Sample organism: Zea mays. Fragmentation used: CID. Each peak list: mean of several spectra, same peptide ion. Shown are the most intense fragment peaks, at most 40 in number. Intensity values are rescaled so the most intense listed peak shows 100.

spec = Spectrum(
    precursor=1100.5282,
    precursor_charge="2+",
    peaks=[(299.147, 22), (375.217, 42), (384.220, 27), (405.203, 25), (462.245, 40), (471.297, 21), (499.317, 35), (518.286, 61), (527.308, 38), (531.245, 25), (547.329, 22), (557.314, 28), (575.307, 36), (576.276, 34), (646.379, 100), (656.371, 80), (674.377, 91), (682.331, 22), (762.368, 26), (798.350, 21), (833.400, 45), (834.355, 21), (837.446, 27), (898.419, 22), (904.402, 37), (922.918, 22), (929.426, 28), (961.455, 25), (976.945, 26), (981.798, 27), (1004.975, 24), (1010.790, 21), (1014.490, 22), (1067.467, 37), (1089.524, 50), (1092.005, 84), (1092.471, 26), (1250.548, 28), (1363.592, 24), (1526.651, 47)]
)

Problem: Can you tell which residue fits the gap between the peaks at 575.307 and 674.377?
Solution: The spacing comes out at 99.070. That corresponds to valine (V), residue mass 99.068.

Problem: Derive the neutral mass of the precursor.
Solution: The m/z less the proton mass (1.00728), all multiplied by 2, is 2199.042 Da.

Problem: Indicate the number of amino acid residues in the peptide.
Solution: It contains 20 residues.

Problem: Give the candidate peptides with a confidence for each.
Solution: FTGVLGVYNC(cam)QGAAWNSVEK (confidence 99%)

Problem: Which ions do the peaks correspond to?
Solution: a7 at 646.379, b7 at 674.377, precursor-17(2+) at 1092.005, b7-18 at 656.371, b5 at 518.286, y10 at 1089.524, y13 at 1526.651, y7 at 833.400, y3 at 375.217, y4 at 462.245, b6 at 575.307, y5 at 576.276, b6-18 at 557.314, b8 at 837.446, y6 at 762.368, y9 at 961.455, b4 at 405.203, y12 at 1363.592, y16(2+) at 898.419

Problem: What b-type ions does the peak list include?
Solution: b4, b5, b6, b7 and b8.

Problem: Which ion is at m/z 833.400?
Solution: The peak at m/z 833.400 is assigned to y7, which represents the last 7 residues (AWNSVEK), charge 1+.

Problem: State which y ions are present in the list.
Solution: y3, y4, y5, y6, y7, y9, y10, y12, y13 and y16.